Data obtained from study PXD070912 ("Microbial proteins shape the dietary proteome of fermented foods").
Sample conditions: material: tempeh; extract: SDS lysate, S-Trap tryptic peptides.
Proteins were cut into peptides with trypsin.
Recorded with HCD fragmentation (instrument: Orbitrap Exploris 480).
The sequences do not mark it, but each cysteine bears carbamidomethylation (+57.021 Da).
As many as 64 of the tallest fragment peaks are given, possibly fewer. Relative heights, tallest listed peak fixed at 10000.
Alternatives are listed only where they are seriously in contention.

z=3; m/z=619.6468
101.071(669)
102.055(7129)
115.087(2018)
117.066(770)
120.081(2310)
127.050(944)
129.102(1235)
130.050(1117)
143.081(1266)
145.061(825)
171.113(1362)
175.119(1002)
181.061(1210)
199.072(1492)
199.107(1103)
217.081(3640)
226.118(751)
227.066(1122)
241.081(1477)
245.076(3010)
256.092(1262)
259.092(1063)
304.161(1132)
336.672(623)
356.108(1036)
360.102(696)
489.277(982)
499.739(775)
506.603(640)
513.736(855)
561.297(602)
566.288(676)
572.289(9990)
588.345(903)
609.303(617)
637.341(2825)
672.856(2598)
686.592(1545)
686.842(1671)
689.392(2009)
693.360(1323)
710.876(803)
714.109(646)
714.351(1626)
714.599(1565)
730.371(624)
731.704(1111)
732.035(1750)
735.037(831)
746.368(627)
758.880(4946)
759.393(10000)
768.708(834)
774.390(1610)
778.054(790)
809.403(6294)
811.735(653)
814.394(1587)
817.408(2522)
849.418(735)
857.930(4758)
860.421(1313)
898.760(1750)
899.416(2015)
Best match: AAPTGN[Deamidated]ERCPLTVVQSR [0.98]
Formula: C76H129N25O27S; Theoretical neutral mass: 1855.9210 Da; Error: -1.3 ppm; Matched intensity: 39%; Observed mass: 1855.919 Da
Fragment matches:
  101.071 immonium Q
  102.055 immonium E
  115.087 a2+
  143.081 b2+
  175.119 y1+
  489.277 y4+
  572.289 y15+++
  588.345 y5+
  672.856 y11++
  689.392 y6+
  730.371 y12++
  758.880 y13++
  809.403 y14++
  849.418 y15-NH3++
  857.930 y15++